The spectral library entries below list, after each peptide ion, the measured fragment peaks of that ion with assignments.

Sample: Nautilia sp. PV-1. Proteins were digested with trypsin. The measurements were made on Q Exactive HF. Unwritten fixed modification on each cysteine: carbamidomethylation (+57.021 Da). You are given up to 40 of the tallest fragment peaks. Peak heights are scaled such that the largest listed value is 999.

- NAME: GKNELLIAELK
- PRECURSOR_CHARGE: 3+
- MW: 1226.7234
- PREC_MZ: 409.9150
|m/z|Relative intensity|annotation|
|---|---|---|
|129.102|463|y1-18|
|130.086|207|y1-17|
|147.113|492|y1|
|169.133|515||
|173.092|121|AE-28 internal|
|173.128|486||
|175.119|130||
|185.128|289|IA internal|
|186.123|177|b2|
|197.128|319||
|199.180|189||
|201.087|366|AE internal|
|214.440|228||
|244.092|230|NE internal|
|257.652|514||
|260.197|852|y2|
|291.683|114||
|309.191|235||
|314.170|539|IAE internal|
|314.193|170||
|357.176|300|NEL internal|
|359.715|227||
|371.228|322|y3-18|
|389.239|155|y3|
|421.256|346||
|427.255|140|LIAE internal|
|429.208|273|b4|
|460.275|999|y4|
|497.271|123||
|514.299|146|a5|
|520.322|232||
|522.302|383||
|525.265|147|b5-17|
|542.293|436|b5|
|573.359|816|y5|
|617.376|530||
|621.371|243||
|655.376|204|b6|
|686.444|208|y6|
|718.423|145||
END
Confidence in the match: 0.99

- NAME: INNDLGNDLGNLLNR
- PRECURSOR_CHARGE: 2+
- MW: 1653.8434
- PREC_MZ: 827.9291
|m/z|Relative intensity|annotation|
|---|---|---|
|110.072|59||
|120.081|137||
|129.102|129||
|136.076|79||
|147.112|43||
|159.092|48||
|175.119|158|y1|
|183.113|60||
|200.140|42|a2|
|211.107|60|b2-17|
|212.066|53||
|215.138|53||
|228.134|262|b2|
|229.093|162|NN internal|
|230.077|58|ND internal|
|289.162|227|y2|
|303.349|116||
|325.151|53|b3-17|
|327.093|64||
|343.161|49|NDL internal|
|344.119|211|NND internal|
|402.246|153|y3|
|412.185|46||
|423.152|42||
|457.203|248|b4|
|515.330|54|y4|
|525.266|54||
|607.037|42||
|629.372|49|y5|
|686.395|372|y6|
|799.477|439|y7|
|914.504|222|y8|
|1028.540|173|y9|
|1068.542|121|y10-17|
|1085.570|999|y10|
|1198.660|286|y11|
|1313.681|161|y12|
|1427.717|159|y13|
|1541.760|48|y14|
|1552.730|73||
END
Confidence in the match: 0.99

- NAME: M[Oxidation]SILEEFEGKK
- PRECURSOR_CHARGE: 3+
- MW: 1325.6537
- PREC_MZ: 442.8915
|m/z|Relative intensity|annotation|
|---|---|---|
|102.055|405|imm E|
|120.081|999|imm F|
|129.102|843|y1-18|
|130.086|143|y1-17|
|136.075|793||
|147.112|528|y1|
|155.117|305||
|173.128|335|SI-28 internal|
|175.118|133||
|183.112|106|SI-18 internal|
|186.123|177|GK internal|
|201.122|92|SI internal|
|209.078|96||
|215.139|149||
|222.133|88|y4-18^2|
|235.074|143|b2|
|239.094|110||
|249.159|600||
|303.325|330||
|332.228|443|y3|
|341.462|90||
|348.158|304|b3|
|360.188|116|y6-18^2|
|396.850|97||
|416.296|363||
|424.709|176|y7-18^2|
|461.271|320|y4|
|490.255|100|y8^2|
|608.339|340|y5|
|636.230|314||
|707.226|119||
|737.378|326|y6|
|799.293|146||
|800.735|97||
|866.419|285|y7|
END
Confidence in the match: 0.99